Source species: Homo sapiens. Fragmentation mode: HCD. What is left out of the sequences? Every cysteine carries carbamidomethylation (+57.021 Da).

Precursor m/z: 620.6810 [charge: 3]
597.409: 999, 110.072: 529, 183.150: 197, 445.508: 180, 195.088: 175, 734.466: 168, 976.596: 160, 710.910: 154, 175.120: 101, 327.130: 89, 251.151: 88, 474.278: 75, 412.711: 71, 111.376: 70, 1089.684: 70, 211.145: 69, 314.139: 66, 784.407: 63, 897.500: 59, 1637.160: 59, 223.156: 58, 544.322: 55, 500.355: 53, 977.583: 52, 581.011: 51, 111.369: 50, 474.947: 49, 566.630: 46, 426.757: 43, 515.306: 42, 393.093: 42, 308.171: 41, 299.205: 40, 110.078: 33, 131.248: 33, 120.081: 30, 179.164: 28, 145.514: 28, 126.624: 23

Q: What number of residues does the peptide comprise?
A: A total of 16 residues.

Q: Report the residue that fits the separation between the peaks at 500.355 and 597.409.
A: The gap comes to 97.054. The residue that fits is proline (P), residue mass 97.053.

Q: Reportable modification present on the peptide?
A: Modifications to report: none.

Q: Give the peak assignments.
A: 175.120 (y1), 500.355 (y4), 597.409 (y5), 299.205 (y5++), 734.466 (y6), 976.596 (y8), 1089.684 (y9), 710.910 (y12++), 544.322 (y14+++), 327.130 (b3), 183.150 (int PI-CO), 195.088 (int HG), 211.145 (int PI), 223.156 (int IH-CO), 251.151 (int IH), 308.171 (int IHG), 110.072 (H immonium)

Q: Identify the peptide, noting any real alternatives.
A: NDPIHGHIELHPLLVR - 99%